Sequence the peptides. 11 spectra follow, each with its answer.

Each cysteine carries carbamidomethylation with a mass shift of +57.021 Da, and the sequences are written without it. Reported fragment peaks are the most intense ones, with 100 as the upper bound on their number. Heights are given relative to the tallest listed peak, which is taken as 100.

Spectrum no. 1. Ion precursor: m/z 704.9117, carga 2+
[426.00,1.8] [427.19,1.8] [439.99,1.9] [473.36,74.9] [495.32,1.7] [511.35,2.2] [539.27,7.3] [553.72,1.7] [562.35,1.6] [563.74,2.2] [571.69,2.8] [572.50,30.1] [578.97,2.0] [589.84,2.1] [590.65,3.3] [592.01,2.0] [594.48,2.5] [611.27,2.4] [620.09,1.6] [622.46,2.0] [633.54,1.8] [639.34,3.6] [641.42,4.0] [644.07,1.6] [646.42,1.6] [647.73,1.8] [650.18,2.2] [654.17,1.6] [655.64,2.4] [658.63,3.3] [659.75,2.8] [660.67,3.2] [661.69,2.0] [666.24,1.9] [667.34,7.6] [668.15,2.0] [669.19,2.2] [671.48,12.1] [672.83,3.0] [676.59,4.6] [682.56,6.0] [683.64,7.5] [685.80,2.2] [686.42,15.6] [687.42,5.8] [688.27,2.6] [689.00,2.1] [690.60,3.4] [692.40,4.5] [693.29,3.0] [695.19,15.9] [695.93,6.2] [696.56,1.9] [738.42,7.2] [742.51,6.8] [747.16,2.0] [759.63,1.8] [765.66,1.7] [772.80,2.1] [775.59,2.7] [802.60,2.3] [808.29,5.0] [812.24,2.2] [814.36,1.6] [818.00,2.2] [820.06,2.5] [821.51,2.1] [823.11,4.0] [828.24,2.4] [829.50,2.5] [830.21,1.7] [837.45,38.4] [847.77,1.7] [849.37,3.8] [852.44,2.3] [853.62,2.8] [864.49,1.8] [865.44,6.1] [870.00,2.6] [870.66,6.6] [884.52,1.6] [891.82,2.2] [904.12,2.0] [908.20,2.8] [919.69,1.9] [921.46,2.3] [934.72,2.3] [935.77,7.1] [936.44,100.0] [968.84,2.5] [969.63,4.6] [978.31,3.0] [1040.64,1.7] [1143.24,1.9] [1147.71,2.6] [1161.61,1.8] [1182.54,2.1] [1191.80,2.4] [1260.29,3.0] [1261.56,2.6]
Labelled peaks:
473.36: y5
572.50: y6 +V
671.48: y7 +V
742.51: y8 +A
870.66: y9 +Q
969.63: y10 +V
738.42: b8
837.45: b9 +V
936.44: b10 +V
1147.71: b13 +PGG
511.35: a6
Sequences that fit:
- ILAAAVQAVVPGGDK 99%
Formula: C63H109N17O19
Matched intensity: 51%
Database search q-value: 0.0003
Protein's organism: Trypanosoma brucei
Residues whose order the peaks leave open: I1-A5, P11-G13, D14-K15

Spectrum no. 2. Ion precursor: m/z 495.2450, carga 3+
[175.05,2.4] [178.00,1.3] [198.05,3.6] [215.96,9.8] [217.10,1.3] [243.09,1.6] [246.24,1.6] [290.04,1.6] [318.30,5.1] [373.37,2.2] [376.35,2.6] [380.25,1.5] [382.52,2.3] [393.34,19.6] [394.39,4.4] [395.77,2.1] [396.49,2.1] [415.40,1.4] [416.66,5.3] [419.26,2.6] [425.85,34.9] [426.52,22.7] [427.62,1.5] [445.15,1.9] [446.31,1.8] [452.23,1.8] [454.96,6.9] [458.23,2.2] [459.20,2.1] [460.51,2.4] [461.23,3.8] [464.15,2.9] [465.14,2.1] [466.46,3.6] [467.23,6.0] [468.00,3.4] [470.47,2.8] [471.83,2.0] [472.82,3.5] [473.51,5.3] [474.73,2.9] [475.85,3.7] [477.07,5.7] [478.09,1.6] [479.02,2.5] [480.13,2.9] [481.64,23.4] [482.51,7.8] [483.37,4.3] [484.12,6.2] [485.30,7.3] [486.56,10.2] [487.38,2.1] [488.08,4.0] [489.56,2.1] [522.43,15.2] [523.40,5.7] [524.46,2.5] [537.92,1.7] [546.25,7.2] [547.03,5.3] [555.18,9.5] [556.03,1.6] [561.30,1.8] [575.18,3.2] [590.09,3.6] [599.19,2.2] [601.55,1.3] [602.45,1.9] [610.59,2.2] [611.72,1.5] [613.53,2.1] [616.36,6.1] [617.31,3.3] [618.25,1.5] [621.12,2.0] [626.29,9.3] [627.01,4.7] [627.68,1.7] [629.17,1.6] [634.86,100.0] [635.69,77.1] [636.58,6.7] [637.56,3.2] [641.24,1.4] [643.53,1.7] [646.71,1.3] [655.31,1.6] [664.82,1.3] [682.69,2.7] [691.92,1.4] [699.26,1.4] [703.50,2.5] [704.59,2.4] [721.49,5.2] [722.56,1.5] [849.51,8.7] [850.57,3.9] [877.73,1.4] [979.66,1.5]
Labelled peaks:
393.34: y3 +FAR
522.43: y4 +E
382.52: y6(2+) +KL
555.18: y9(2+) +EES
634.86: y10(2+) +C
215.96: b2 +SK
721.49: b6
849.51: b7 +K
616.36: b5-H2O
481.64: b8(2+) or y8-H2O(2+)
626.29: y10-H2O(2+) or y10-NH3(2+)
394.39: y3 iso1
523.40: y4 iso1
722.56: b6 iso1
Sequences that fit:
- SKCEESKLEFAR 99%
Formula: C62H102N18O22S
Matched intensity: 37%
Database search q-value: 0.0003
Residues whose order the peaks leave open: S1-K2, E4-S6, F10-R12

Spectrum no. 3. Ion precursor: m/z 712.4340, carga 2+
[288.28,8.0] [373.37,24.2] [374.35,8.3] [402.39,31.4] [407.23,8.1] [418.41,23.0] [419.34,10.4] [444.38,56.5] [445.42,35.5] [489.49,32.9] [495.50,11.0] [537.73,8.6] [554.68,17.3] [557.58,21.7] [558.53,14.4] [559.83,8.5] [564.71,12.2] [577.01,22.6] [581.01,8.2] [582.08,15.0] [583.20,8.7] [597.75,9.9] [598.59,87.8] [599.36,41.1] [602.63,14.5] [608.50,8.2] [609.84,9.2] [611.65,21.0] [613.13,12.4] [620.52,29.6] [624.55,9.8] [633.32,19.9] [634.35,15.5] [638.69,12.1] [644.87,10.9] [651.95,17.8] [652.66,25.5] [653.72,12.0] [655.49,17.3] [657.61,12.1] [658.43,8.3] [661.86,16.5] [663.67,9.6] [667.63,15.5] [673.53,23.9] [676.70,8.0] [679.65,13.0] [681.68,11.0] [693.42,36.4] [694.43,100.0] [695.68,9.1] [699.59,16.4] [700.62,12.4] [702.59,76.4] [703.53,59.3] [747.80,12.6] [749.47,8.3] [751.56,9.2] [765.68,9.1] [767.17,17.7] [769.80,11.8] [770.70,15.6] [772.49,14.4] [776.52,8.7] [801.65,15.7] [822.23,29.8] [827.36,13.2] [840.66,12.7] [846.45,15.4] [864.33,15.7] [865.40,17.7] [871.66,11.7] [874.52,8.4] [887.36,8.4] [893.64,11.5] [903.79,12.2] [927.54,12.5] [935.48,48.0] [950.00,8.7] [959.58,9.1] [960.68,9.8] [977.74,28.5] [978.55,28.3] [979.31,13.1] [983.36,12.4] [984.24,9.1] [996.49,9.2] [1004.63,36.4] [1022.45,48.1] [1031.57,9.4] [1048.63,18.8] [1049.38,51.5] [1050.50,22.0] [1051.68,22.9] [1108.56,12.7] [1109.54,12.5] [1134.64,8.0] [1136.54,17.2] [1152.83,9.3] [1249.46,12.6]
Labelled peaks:
288.28: y2 +IR
402.39: y3 +N
489.49: y4 +S
602.63: y5 +L
673.53: y6 +A
772.49: y7 +V
871.66: y8 +V
1152.83: y11 +PLA
652.66: b7
751.56: b8 +V
935.48: b10 +AL
653.72: b7 iso1
Sequences that fit:
- ALSPLAVVALSNIR 99%
Formula: C64H114N18O18
Matched intensity: 12%
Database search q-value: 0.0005
Protein's organism: Trypanosoma brucei
Residues whose order the peaks leave open: A1-S3, P4-A6, I13-R14

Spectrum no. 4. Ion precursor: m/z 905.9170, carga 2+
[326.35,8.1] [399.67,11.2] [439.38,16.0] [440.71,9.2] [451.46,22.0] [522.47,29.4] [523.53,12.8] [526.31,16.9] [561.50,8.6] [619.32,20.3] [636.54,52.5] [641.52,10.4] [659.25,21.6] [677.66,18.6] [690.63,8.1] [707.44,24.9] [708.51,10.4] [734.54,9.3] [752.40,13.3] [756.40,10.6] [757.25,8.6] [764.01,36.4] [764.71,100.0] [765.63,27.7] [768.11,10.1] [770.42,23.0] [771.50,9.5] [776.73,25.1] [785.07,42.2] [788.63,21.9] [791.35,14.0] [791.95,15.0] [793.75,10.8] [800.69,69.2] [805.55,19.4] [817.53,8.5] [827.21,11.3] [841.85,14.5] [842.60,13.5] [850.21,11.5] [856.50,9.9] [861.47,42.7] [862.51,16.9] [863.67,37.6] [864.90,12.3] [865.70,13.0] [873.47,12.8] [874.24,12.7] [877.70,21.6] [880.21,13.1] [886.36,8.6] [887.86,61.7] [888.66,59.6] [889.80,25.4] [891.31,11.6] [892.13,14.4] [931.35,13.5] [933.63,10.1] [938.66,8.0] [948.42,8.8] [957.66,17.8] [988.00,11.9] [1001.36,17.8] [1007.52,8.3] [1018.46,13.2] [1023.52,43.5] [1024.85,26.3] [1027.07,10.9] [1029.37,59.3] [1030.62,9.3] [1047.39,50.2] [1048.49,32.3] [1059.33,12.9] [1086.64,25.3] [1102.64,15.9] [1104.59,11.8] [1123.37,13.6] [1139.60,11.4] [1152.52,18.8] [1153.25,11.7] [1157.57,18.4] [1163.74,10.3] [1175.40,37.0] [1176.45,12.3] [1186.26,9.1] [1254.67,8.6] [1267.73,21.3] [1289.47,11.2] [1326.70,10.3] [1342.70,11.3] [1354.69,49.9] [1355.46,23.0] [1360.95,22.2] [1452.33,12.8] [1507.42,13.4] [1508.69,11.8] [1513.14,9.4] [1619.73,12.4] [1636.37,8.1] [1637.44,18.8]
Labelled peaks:
451.46: y3 +FER
522.47: y4 +A
636.54: y5 +N
707.44: y6 +A
764.71: y7 +G
863.67: y8 +V
1023.52: y9 +C
1152.52: y10 +E
1267.73: y11 +D
1354.69: y12 +S
734.54: y13(2+) +L
785.07: y14(2+) +T
659.25: b6
788.63: b7 +E
948.42: b8 +C
1047.39: b9 +V
1104.59: b10 +G
1175.40: b11 +A
326.35: b3-H2O
439.38: b4-H2O
526.31: b5-H2O
641.52: b6-H2O
770.42: b7-H2O
1086.64: b10-H2O
1157.57: b11-H2O
1342.70: b13-H2O
1619.73: b15-NH3
523.53: y4 iso1
708.51: y6 iso1
765.63: y7 iso1
771.50: b7-H2O iso1
1048.49: b9 iso1
1176.45: b11 iso1
Sequences that fit:
- EITLSDECVGANAFER 99%
Formula: C75H119N21O29S
Matched intensity: 43%
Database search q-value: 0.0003
Residues whose order the peaks leave open: E1-I2, F14-R16

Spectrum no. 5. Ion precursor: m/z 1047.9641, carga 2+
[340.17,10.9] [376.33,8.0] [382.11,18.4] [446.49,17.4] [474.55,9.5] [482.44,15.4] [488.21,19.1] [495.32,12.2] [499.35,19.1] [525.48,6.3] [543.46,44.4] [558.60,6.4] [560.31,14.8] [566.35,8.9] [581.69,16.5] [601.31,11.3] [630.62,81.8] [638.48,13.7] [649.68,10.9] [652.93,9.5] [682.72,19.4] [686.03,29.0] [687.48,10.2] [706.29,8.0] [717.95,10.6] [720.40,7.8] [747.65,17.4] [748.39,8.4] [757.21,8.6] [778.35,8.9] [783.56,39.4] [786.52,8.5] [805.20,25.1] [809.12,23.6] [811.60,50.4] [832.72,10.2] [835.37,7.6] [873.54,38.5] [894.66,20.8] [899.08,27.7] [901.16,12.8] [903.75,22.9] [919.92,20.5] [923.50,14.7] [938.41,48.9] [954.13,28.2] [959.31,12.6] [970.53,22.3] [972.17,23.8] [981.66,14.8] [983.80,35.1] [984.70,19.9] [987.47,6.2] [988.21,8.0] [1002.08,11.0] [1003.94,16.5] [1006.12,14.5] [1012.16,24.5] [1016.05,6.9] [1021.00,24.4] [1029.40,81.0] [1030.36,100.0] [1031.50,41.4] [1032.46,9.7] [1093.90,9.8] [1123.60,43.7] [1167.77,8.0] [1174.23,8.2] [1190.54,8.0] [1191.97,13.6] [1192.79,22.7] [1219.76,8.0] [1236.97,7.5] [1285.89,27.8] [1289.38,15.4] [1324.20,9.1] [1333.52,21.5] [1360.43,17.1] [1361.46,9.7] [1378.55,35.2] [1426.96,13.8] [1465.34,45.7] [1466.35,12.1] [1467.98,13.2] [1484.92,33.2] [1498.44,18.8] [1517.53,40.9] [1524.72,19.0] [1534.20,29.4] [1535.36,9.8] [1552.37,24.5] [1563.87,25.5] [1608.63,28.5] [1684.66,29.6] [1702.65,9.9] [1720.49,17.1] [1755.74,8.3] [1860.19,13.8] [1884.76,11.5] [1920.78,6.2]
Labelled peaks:
446.49: y4
543.46: y5 +P
630.62: y6 +S
1123.60: y11
706.29: y14(2+) +SSL
1467.98: y15 +G
1029.40: b12
1378.55: b15 +YDA
1465.34: b16 +S
1920.78: b21
525.48: y5-H2O
1289.38: b14-H2O
1360.43: b15-H2O
1702.65: b19-H2O
499.35: a6
1361.46: b15-H2O iso1
1466.35: b16 iso1
Sequences that fit:
- [-17.0265]-QAGDDGTGSSLGYDASSPASLR 99%
Formula: C85H131N25O37
Matched intensity: 23%
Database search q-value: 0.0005
Protein's organism: Trypanosoma brucei
Residues whose order the peaks leave open: Q1-T7, S9-L11, Y13-A15, A19-L21

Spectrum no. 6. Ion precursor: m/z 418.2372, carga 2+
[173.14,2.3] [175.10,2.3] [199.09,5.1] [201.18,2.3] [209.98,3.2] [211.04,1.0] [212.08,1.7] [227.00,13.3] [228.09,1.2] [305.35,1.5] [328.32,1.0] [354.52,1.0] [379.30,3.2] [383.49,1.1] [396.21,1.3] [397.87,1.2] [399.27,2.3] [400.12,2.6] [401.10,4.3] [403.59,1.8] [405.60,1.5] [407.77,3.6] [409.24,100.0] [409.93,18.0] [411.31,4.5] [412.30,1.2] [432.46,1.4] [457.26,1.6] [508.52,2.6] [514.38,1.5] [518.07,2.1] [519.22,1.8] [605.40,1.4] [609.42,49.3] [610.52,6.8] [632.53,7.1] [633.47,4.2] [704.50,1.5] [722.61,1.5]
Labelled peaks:
175.10: y1 +R
379.30: y3 +GF
609.42: y5 +TE
227.00: b2 +IL
199.09: a2
409.24: parent-H2O(2+)
610.52: y5 iso1
Sequences that fit:
- ILTEGFR 99%
Formula: C38H62N10O11
Matched intensity: 68%
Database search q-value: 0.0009
Residues whose order the peaks leave open: T3-E4, G5-F6

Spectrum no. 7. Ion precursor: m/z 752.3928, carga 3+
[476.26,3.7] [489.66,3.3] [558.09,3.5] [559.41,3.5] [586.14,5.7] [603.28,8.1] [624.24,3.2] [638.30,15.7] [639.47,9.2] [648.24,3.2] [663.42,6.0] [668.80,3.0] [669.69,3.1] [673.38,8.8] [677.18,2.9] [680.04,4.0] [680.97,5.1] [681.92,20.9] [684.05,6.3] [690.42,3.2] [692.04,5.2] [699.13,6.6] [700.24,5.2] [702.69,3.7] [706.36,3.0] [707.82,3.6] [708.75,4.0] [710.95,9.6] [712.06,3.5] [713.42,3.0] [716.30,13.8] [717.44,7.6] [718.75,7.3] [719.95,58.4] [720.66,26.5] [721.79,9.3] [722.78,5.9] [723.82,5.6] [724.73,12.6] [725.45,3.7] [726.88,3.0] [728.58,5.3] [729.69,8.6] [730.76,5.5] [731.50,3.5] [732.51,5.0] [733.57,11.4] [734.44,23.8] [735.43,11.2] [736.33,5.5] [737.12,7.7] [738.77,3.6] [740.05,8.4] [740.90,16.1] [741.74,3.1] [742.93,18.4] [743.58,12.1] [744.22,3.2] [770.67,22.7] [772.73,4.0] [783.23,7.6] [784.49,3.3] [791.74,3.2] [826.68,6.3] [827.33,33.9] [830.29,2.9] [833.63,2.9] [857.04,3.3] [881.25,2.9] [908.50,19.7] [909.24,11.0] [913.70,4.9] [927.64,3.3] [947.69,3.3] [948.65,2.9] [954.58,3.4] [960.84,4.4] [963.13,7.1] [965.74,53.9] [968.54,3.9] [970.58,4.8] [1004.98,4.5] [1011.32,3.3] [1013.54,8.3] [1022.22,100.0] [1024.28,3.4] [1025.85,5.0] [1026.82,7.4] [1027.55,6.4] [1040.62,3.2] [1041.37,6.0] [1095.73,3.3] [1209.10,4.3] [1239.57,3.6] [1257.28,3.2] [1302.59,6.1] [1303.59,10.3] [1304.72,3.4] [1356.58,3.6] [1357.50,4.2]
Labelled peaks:
559.41: y5
673.38: y6 +N
770.67: y14(2+)
827.33: y15(2+) +L
908.50: y16(2+) +Y
965.74: y17(2+) +N
1022.22: y18(2+) +I
681.92: y18(3+)
603.28: b5
716.30: b6 +L
733.57: b13-H2O(2+)
717.44: b6 iso1
Sequences that fit:
- VIINYLPHCGQSTVNEVGVR 99%
Formula: C98H159N29O30S
Matched intensity: 35%
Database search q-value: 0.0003
Protein's organism: Trypanosoma brucei
Residues whose order the peaks leave open: V1-I2, P7-V14, E16-R20

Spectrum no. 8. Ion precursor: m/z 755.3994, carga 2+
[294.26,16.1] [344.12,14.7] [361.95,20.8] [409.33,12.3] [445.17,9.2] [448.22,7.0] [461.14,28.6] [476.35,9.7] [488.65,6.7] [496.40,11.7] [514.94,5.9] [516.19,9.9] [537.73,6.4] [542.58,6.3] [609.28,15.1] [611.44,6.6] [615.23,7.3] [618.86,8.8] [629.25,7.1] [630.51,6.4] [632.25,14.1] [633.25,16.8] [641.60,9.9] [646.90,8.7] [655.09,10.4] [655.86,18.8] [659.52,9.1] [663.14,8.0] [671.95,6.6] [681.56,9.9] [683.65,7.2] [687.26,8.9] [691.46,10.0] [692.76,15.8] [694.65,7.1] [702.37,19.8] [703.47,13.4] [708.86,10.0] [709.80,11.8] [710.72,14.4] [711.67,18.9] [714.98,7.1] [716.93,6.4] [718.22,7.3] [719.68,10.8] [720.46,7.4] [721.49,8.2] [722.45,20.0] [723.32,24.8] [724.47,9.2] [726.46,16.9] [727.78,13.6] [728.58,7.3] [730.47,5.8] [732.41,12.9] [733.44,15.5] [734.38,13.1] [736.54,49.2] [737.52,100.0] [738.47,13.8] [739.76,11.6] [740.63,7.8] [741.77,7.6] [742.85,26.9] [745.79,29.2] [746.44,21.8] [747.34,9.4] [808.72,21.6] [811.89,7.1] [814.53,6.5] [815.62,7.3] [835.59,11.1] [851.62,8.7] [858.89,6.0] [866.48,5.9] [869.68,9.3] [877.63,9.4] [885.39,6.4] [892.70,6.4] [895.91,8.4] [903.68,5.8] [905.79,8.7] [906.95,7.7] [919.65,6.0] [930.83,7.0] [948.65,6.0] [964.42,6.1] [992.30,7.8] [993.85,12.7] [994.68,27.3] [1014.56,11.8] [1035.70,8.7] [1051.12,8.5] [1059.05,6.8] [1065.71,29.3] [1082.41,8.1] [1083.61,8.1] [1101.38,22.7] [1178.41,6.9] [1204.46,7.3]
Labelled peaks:
409.33: y3 +SFR
496.40: y4 +S
609.28: y5 +L
737.52: y6 +Q
808.72: y7 +A
994.68: y8 +W
1065.71: y9 +A
445.17: b4
516.19: b5 +A
702.37: b6 +W
1014.56: b9 +AQL
746.44: parent-H2O(2+)
738.47: y6 iso1
Sequences that fit:
- APYLAWAQLSSFR 99%
Formula: C72H104N18O18
Matched intensity: 24%
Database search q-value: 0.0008
Protein's organism: Trypanosoma brucei
Residues whose order the peaks leave open: A1-L4, S11-R13

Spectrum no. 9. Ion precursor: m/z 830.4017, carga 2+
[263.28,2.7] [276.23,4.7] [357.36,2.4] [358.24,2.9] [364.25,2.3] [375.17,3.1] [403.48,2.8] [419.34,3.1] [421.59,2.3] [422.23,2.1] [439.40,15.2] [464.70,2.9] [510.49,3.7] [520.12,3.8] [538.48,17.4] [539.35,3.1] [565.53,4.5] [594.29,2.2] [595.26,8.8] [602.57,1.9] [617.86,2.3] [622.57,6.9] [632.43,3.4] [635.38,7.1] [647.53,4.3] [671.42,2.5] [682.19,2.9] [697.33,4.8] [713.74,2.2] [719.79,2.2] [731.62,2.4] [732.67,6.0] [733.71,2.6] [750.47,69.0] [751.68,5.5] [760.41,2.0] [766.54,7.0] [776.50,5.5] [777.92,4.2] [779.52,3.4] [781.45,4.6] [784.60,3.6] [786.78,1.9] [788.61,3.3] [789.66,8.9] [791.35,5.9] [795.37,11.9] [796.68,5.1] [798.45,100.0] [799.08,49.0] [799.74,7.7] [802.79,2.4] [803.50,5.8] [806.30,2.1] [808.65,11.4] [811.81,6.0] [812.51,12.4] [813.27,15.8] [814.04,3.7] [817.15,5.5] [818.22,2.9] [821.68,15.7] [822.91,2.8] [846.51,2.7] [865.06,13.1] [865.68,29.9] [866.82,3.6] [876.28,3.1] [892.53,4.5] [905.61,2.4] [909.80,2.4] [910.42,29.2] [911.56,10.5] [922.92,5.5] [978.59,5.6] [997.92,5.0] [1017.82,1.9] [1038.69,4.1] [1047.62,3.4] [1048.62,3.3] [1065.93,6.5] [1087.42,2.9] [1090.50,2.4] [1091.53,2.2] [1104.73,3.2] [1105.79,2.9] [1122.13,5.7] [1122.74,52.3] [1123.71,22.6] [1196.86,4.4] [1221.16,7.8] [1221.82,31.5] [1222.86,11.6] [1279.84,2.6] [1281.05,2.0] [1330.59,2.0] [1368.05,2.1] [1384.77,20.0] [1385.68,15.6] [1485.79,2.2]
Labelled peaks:
565.53: y5
622.57: y6 +G
750.47: y7 +Q
865.68: y8 +D
978.59: y9 +I
1122.74: y11 +GS
1221.82: y12 +V
439.40: b3 +M[+15.9949]KY
538.48: b4 +V
595.26: b5 +G
795.37: b7 +SI
910.42: b8 +D
1038.69: b9 +Q
1485.79: b14
1047.62: y10-H2O
422.23: b3-NH3
892.53: b8-H2O
510.49: a4
1384.77: y13 or b13
821.68: parent-H2O(2+)
539.35: b4 iso1
866.82: y8 iso1
911.56: b8 iso1
1123.71: y11 iso1
1222.86: y12 iso1
Sequences that fit:
- M[+15.9949]KYVGSIDQGTTSTR 99%
Formula: C68H114N20O26S
Matched intensity: 45%
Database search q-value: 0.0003
Protein's organism: Trypanosoma brucei
Residues whose order the peaks leave open: M1-Y3, T11-T14

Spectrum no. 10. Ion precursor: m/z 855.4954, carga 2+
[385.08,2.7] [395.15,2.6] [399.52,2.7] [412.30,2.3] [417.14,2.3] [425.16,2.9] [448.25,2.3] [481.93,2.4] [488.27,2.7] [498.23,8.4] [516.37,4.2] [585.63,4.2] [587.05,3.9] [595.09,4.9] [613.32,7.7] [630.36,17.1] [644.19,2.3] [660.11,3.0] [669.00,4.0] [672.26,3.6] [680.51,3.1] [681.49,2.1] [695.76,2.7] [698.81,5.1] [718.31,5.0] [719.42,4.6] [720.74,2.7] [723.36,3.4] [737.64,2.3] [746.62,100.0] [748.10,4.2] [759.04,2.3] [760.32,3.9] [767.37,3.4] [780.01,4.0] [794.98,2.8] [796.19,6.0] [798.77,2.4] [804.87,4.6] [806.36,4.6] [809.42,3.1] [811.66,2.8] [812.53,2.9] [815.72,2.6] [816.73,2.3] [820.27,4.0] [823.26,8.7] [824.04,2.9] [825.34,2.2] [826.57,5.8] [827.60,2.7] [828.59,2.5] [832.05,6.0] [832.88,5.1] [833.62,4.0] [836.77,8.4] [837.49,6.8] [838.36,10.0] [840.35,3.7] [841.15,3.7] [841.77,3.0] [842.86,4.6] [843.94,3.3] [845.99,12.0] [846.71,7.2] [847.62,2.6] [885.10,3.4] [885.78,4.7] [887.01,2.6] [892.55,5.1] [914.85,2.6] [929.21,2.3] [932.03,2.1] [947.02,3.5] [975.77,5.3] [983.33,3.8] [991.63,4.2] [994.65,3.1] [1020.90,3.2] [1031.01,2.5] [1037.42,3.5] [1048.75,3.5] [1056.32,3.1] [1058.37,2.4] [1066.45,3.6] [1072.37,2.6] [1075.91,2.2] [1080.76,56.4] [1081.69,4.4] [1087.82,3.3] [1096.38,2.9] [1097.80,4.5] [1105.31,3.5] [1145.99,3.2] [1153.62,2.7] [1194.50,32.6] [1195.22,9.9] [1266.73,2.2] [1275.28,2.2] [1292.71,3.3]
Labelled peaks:
1080.76: y10
1194.50: y11 +N
746.62: y14(2+) +PSI
516.37: b5
630.36: b6 +N
1292.71: b12
498.23: b5-H2O
613.32: b6-NH3
488.27: a5
845.99: parent-H2O(2+)
1081.69: y10 iso1
Sequences that fit:
- AFPSINPPEILITLGK 99%
Formula: C81H132N18O22
Matched intensity: 43%
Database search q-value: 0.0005
Protein's organism: Trypanosoma brucei
Residues whose order the peaks leave open: A1-F2, P3-I5, P7-I12, T13-K16

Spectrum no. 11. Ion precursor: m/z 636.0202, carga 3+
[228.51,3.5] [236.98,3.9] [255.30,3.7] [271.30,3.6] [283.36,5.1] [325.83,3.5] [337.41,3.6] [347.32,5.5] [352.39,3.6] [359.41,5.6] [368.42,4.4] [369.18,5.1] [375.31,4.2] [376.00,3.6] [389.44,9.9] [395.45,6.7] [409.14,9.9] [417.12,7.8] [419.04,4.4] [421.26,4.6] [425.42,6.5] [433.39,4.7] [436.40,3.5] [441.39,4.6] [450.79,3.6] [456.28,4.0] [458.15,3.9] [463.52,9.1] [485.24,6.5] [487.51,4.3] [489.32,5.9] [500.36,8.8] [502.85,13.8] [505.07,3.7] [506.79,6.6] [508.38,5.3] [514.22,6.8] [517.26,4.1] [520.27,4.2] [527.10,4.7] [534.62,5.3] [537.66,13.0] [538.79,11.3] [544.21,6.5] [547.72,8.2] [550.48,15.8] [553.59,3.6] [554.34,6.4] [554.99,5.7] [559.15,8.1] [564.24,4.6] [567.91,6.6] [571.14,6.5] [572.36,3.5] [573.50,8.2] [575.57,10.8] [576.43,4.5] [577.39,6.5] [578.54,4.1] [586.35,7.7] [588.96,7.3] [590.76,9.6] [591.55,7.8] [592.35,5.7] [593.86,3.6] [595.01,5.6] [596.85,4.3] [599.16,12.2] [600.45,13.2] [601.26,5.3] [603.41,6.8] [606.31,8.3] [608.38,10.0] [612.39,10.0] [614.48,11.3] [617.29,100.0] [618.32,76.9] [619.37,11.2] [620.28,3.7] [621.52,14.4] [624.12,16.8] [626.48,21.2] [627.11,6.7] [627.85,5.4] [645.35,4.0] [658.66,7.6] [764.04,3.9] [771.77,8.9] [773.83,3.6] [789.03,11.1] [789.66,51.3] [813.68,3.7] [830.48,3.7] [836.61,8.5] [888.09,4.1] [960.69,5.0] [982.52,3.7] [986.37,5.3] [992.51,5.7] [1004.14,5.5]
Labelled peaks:
409.14: y3 +M[+15.9949]SR
508.38: y4 +V
621.52: y5 +L
789.66: y7 +PA
575.57: b6
502.85: b11(2+)
550.48: b12-H2O(2+)
599.16: b13-H2O(2+)
389.44: a4
576.43: b6 iso1
Sequences that fit:
- FAVVSALAASSLPALVM[+15.9949]SR 90%
Formula: C85H144N22O25S
Matched intensity: 17%
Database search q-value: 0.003
Protein's organism: Trypanosoma brucei
Residues whose order the peaks leave open: F1-A6, L7-S11, P13-A14, M17-R19

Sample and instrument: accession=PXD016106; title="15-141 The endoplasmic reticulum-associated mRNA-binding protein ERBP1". Species: Trypanosoma brucei. The sample: material: bloodstream-form cells, affinity-purified protein complexes; extract: tandem affinity purification eluate. Protease: trypsin. MS instrument: LTQ Orbitrap | fragmentation: CID. Fragment tolerance: 0.5 m/z.